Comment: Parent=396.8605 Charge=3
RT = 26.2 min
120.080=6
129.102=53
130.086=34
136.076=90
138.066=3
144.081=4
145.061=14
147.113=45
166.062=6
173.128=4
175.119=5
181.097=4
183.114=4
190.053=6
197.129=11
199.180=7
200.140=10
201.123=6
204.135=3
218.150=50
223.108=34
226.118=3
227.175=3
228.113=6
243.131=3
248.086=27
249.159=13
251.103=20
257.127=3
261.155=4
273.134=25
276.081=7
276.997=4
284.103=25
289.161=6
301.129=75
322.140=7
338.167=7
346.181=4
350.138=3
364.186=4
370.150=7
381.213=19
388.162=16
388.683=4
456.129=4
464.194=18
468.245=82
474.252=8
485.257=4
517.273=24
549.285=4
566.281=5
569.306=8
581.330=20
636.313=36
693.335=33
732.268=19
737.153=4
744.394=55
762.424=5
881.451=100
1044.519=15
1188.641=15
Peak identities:
| m/z | ion |
|---|---|
| 147.113 | y1 +K |
| 218.150 | y2 +A |
| 381.213 | y3 +Y |
| 468.245 | y4 +S |
| 581.330 | y5 +I |
| 744.394 | y6 +Y |
| 881.451 | y7 +H |
| 1044.519 | y8 +Y |
| 566.281 | y9^2+ +S |
| 145.061 | b2 +GS |
| 129.102 | y1-H2O |
| 130.086 | y1-NH3 |
| 200.140 | y2-H2O |
| 201.123 | y2-NH3 |
| 364.186 | y3-NH3 |
| 223.108 | int SY-CO |
| 251.103 | int SY |
| 273.134 | int YH-CO |
| 301.129 | int YH |
| 322.140 | int SYA |
| 370.150 | int SYH-H2O |
| 388.162 | int SYH |
| 464.194 | int YHY |
| 136.076 | imm. Y |
Best hit: GSYHYISYAK - firm, 99%
Molecular formula: C56H77N13O16; Calculated monoisotopic mass: 1187.5611 Da; Intensity explained: 70%; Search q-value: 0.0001; From protein: Rhoptry neck protein 2 (PF3D7_1452000, Q8IKV6); Protein's organism: Plasmodium falciparum; Precursor neutral mass: 1187.560 Da

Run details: Material from Plasmodium falciparum 3D7 was analysed. Conditions of this sample: strain: 3D7; material: schizont-stage parasites (saponin-lysed infected erythrocytes); treatment: vehicle (DMSO); time: 11 hours labelling, 34 to 45 hours post-invasion; medium: RPMI 1640 with Albumax II; extract: YnMyr-labelled proteins, neutravidin enriched. Cleavage enzyme: trypsin. Instrument used: Q Exactive.